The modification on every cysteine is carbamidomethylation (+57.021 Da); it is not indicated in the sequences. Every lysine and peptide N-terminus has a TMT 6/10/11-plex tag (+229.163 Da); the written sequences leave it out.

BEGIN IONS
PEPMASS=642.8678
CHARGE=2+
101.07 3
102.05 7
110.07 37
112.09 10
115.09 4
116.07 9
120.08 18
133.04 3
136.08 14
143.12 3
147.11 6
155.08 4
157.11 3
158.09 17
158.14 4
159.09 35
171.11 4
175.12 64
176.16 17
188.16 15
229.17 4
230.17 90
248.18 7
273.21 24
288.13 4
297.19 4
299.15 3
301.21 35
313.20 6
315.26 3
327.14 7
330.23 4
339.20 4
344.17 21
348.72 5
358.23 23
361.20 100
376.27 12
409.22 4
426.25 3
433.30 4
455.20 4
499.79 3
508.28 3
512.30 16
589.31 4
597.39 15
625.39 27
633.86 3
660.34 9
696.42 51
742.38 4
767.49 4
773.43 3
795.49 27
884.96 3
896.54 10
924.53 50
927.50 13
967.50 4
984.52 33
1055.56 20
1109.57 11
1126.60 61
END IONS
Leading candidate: AGPGIAVEWR, 0.99
PTMs: only the fixed ones
Precursor error: +1.7 ppm
Explained intensity: 70%
Bond coverage: 8 of 9
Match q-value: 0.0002
Measured neutral mass: 1283.721 Da
Order taken from the database: P3-G4
Peak labels:
175.12  y1
361.20  y2
589.31  y4
660.34  y5
773.43  y6
927.50  y8
984.52  y9
301.21  b1
358.23  b2
512.30  b4
625.39  b5
696.42  b6
795.49  b7
924.53  b8
157.11  y1-18
158.09  y1-17
344.17  y2-17
967.50  y9-17
273.21  a1
330.23  a2
597.39  a5
767.49  a7
896.54  a8
633.86  precursor-18(2+)
143.12  int. GI-28
155.08  int. GP
171.11  int. GI
339.20  int. PGIA
102.05  E immonium
112.09  R-17 immonium
159.09  W immonium
230.17  cleaved tag

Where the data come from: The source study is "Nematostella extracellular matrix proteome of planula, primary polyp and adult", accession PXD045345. The biological source of the sample is Nematostella vectensis. Recorded for this sample: material: decellularized mesoglea (extracellular matrix). The protease used was trypsin. Instrument used: Q Exactive.